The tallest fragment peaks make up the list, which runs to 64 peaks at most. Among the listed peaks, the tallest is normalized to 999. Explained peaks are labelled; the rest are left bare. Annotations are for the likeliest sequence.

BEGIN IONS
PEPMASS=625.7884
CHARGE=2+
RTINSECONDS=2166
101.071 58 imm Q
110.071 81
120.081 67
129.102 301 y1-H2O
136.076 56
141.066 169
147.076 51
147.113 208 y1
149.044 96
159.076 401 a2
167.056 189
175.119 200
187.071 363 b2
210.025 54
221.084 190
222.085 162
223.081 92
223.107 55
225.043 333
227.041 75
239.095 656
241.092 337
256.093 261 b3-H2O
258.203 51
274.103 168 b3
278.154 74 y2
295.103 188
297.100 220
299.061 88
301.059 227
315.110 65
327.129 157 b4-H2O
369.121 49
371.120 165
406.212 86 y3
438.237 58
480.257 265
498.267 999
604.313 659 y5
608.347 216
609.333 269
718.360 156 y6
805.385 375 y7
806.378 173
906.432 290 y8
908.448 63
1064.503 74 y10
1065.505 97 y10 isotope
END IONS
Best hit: GESATSNPTQMK, probability 0.99
Molecular formula: C49H83N15O21S | Calculated mass: 1249.5609 Da | Precursor mass error: +1.1 ppm | Bond coverage: 9 of 11 | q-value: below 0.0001 | Observed mass: 1249.562 Da | Order not fixed by the main ion series: G1-E2, P8-T9

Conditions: The sample under study is from Drosophila melanogaster. Digestion of the proteins employed trypsin. Spectra were acquired on Q Exactive.